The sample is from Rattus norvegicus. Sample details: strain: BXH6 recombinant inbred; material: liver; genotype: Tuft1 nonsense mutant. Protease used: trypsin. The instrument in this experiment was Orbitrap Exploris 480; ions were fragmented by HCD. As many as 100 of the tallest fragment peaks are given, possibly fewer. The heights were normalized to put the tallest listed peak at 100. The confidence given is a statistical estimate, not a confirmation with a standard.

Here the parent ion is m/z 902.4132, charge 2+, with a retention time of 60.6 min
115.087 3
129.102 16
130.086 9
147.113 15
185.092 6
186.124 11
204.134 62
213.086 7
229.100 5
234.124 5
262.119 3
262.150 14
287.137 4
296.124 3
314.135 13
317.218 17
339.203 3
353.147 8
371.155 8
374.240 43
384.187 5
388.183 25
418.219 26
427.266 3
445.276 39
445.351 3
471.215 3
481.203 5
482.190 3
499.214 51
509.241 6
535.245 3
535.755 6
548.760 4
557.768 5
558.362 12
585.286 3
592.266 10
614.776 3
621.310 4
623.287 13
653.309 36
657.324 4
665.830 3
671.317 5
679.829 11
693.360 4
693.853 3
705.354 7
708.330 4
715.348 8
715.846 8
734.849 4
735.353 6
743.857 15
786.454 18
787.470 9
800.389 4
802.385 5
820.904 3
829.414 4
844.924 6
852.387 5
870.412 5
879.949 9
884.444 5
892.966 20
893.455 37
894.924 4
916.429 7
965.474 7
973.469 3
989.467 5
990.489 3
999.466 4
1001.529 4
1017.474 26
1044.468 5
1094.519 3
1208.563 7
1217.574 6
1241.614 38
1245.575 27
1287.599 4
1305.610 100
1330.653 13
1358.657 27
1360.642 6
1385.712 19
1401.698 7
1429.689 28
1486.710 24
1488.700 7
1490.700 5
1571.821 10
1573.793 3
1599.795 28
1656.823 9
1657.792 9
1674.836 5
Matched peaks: [(1305.610, "y13"), (499.214, "b5"), (1241.614, "y13-CH4SO"), (653.309, "y13^2+"), (262.150, "y2"), (314.135, "b3"), (592.266, "y6"), (371.155, "b4"), (353.147, "b4-H2O"), (965.474, "y9"), (213.086, "b2"), (1208.563, "y12"), (705.354, "y7"), (185.092, "a2"), (870.412, "precursor-CH4SO^2+"), (481.203, "b5-H2O"), (384.187, "internal PTGQ"), (1490.700, "y15"), (852.387, "y8"), (287.137, "internal TGQ"), (621.310, "y13-CH4SO^2+"), (708.330, "y14-H2O^2+"), (1287.599, "y13-H2O"), (296.124, "b3-H2O"), (1094.519, "y10"), (482.190, "b5-NH3"), (535.245, "y5")]
Potential peptides:
* DPTGQPGGELM[Oxidation]LGGTDSR, firm, 99%
Matched intensity: 31%
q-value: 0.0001
Source protein: Cathepsin D (Ctsd, P24268)
Residues: 231-248
Neutral mass: 1802.812 Da
Order taken from the database: D1-P2, G14-D16, S17-R18
Apparently also in the isolation window: NFRPGTENTPMIAGLGK (2+), giving y1 147.113, y2 204.134, b2 262.119, y3 317.218, y4 374.240, b3 418.219, y5 445.276, y6 558.362, y8 786.454, b7 802.385, b8 916.429, b9 1017.474, b11 1245.575, b12 1358.657, y14 1385.712, b13 1429.689, b14 1486.710, b15 1599.795, b16 1656.823